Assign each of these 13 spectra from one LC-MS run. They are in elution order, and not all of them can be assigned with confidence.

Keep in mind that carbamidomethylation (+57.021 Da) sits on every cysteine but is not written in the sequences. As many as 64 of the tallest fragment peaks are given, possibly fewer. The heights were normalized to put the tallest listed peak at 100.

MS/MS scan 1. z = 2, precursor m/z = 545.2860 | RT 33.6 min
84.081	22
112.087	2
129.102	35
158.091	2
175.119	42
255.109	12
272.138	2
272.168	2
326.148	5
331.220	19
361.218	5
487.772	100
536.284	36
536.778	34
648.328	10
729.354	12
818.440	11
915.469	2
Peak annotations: Imm-R-NH3 (112.087) | y1-NH3 (158.091) | y1 (175.119) | b2-NH3 (255.109) | b2 (272.138) | b3-NH3 (326.148) | y3 (361.218) | y9 2+ (487.772) | precursor-H2O 2+ (536.284) | precursor-NH3 2+ (536.778) | y6 (648.328) | b7 (729.354) | y8 (818.440) | b9 (915.469)
Putative peptide: DRAVGTEVSR 99%
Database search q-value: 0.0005; Measured neutral mass: 1088.557 Da

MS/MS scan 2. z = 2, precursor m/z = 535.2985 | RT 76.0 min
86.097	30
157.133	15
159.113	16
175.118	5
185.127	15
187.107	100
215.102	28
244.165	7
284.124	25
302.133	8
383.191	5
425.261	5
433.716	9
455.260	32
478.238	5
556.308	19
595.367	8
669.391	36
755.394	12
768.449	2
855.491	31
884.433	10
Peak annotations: Imm-L/I (86.097) | a2 (187.107) | b2 (215.102) | y2 (244.165) | b3-H2O (284.124) | b3 (302.133) | b4-H2O (383.191) | y4 (455.260) | y5 (556.308) | y6 (669.391) | y8 (855.491)
Putative peptide: DVSVITPNPK 99%
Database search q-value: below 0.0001; Measured neutral mass: 1068.582 Da

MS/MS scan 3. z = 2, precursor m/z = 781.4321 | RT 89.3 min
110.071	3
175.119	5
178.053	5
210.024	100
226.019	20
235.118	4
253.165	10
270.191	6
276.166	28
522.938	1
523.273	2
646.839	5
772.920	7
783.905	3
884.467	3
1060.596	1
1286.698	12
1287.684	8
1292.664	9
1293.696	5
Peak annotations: Imm-H (110.071) | y1 (175.119) | b2-NH3 (253.165) | b2 (270.191) | y2 (276.166) | y11 2+ (646.839) | precursor-NH3 2+ (772.920) | b9 (1060.596) | b11 (1286.698) | y11 (1292.664)
Putative peptide: IRPAHICLVPETR 90%
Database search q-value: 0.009; Measured neutral mass: 1560.850 Da

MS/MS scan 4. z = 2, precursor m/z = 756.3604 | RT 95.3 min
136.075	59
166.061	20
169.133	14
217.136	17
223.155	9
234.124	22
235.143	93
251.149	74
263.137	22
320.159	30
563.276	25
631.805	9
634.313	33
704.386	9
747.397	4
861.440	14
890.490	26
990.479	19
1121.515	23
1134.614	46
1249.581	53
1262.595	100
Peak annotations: Imm-Y (136.075) | a2 (235.143) | b2 (263.137) | b3 (320.159) | y6 (563.276) | y7 (634.313) | y8 (747.397) | y9 (861.440) | y10 (990.479) | y11 (1121.515) | y13 (1249.581)
Putative peptide: YVGAMENLAGSSNAK 99%
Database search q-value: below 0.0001; Measured neutral mass: 1510.706 Da

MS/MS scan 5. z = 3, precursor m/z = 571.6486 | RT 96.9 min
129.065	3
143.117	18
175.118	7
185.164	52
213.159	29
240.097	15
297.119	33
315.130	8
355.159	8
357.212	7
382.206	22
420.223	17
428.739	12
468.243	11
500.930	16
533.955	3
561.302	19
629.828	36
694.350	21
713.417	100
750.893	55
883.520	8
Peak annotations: internal GA (129.065) | y1 (175.118) | a2 (185.164) | b2 (213.159) | y6 2+ (428.739) | y12 3+ (500.930) | y13 3+ (533.955) | y9 2+ (561.302) | y10 2+ (629.828) | y11 2+ (694.350) | y12 2+ (750.893)
Putative peptide: IVLEHGAHPWELRR 90%
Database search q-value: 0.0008; Measured neutral mass: 1711.924 Da

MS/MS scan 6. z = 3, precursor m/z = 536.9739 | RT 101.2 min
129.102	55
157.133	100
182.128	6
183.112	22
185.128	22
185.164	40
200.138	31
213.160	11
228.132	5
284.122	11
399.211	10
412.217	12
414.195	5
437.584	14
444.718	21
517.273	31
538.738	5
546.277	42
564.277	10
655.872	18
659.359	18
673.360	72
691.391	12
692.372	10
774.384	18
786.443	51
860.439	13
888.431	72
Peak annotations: y1-H2O (129.102) | a2 (200.138) | b2 (228.132) | internal PAD (284.122) | internal PADK (412.217) | y13 3+ (437.584) | y5 (517.273) | b6-H2O (564.277) | y13 2+ (655.872) | y7 (673.360) | y14 2+ (691.391) | b7-H2O (692.372) | y8 (786.443)
Putative peptide: QVAPADKIIGVAQGNK 90%
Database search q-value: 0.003; Measured neutral mass: 1607.900 Da

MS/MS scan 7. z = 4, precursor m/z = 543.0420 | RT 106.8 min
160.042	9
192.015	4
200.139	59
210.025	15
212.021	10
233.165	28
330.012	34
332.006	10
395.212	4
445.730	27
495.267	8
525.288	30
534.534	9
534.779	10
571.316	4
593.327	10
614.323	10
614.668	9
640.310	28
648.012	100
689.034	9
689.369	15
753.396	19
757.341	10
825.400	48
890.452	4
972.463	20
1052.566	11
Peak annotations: a2 (200.139) | y8 2+ (445.730) | y9 2+ (495.267) | y5 (525.288) | b5 (571.316) | y11 2+ (593.327) | y17 3+ (614.323) | y6 (640.310) | y18 3+ (648.012) | y7 (753.396) | y8 (890.452)
Putative peptide: NLTELREGAPVVHIDHGVGR 90%
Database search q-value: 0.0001; Measured neutral mass: 2168.139 Da

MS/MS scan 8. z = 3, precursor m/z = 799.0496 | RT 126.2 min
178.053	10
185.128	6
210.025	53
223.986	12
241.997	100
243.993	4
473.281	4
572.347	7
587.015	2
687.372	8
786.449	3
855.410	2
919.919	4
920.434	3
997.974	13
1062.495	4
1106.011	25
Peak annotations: b2 (185.128) | y4 (473.281) | y5 (572.347) | y6 (687.372) | y7 (786.449) | y15 2+ (855.410) | y16 2+ (919.919) | y18 2+ (997.974) | y19 2+ (1062.495) | y20 2+ (1106.011)
Putative peptide: ALSEGVEYRDASDTDVDVALNR 90%
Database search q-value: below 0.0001; Measured neutral mass: 2394.127 Da

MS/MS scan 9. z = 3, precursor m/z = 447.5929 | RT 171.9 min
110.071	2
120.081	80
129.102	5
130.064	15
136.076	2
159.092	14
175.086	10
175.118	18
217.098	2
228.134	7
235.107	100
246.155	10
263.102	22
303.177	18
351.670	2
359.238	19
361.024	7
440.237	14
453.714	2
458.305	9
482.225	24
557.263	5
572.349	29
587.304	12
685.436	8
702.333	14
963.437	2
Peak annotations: y1 (175.118) | y2 (246.155) | y3 (359.238) | y4 (458.305) | b5-H2O (482.225) | b6 (557.263) | y5 (572.349) | y6 (685.436)
Putative peptide: ANSNLGVLNVLAR 50%; else ANSNIGVLNVLAR 50%
Measured neutral mass: 1339.757 Da
Likely also present: DFLGGFDFHGAR, charge 3, m/z 446.88; its peaks: b2 (263.102) | y3 (303.177) | y4 (440.237) | y5 (587.304) | y6 (702.333) | y9 (963.437)

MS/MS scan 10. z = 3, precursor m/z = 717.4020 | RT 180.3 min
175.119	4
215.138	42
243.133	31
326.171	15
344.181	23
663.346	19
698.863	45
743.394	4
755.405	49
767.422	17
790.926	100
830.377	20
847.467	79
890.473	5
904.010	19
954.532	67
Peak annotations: y1 (175.119) | a2 (215.138) | b2 (243.133) | b3-H2O (326.171) | b3 (344.181) | y12 2+ (663.346) | y13 2+ (698.863) | y14 2+ (755.405) | y15 2+ (790.926) | y16 2+ (847.467) | y17 2+ (904.010) | y18 2+ (954.532)
Putative peptide: LETLLALAAENRVPVGQAER 90%
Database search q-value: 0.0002; Measured neutral mass: 2149.184 Da

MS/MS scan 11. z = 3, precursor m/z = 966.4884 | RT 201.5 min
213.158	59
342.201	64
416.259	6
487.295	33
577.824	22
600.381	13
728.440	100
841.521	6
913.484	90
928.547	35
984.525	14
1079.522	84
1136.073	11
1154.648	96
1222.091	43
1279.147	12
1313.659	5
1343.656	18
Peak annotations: b2 (213.158) | b3 (342.201) | y7 (913.484) | y8 (984.525) | y18 2+ (1079.522) | y19 2+ (1136.073) | y21 2+ (1222.091) | y11 (1313.659)
Putative peptide: IVEIGDLPLYNEDIEAEAPPETWKR 90%
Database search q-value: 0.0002; Measured neutral mass: 2896.443 Da
Likely also present: QKVWCFMGDGECDEPESLGAIALAGR, charge 3, m/z 966.10; its peaks: y4 (416.259) | y5 (487.295) | y6 (600.381) | y8 (728.440) | y9 (841.521) | y12 (1154.648)

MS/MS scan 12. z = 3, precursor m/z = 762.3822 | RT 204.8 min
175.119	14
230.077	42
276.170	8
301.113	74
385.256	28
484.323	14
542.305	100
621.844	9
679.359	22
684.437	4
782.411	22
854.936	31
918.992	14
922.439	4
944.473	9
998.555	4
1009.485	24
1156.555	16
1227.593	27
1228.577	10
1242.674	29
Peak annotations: y1 (175.119) | y3 (385.256) | y4 (484.323) | y11 2+ (621.844) | y6 (684.437) | y9 (998.555) | y11 (1242.674)
Putative peptide: EEWTAPESLPFGEQTVVPLR 90%
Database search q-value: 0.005; Measured neutral mass: 2284.125 Da

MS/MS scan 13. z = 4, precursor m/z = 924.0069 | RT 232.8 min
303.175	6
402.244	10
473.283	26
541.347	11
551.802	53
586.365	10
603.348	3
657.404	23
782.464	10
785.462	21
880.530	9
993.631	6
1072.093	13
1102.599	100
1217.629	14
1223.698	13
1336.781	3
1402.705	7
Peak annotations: y2 (303.175) | y3 (402.244) | y4 (473.283) | b5 (541.347) | y10 2+ (551.802) | y5 (586.365) | b11-H2O 2+ (603.348) | y6 (657.404) | b14 2+ (782.464) | y7 (785.462) | b8 (880.530) | y10 (1102.599) | y11 (1217.629) | b11 (1223.698) | b12 (1336.781) | y13 (1402.705)
Putative peptide: LRSLAPELLTEINLGGTAIGTGINADPGYQALAVQR 90%
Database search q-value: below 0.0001; Measured neutral mass: 3691.998 Da

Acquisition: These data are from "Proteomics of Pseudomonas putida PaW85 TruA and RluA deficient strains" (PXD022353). The sample was sourced from Pseudomonas putida KT2440. The sample: strain: PaW85 (KT2440 isogenic); material: whole cells; genotype: rluA deletion; medium: M9 glucose + casamino acids; time: mid-log phase. Cleaved with trypsin. Instrument | LTQ Orbitrap XL.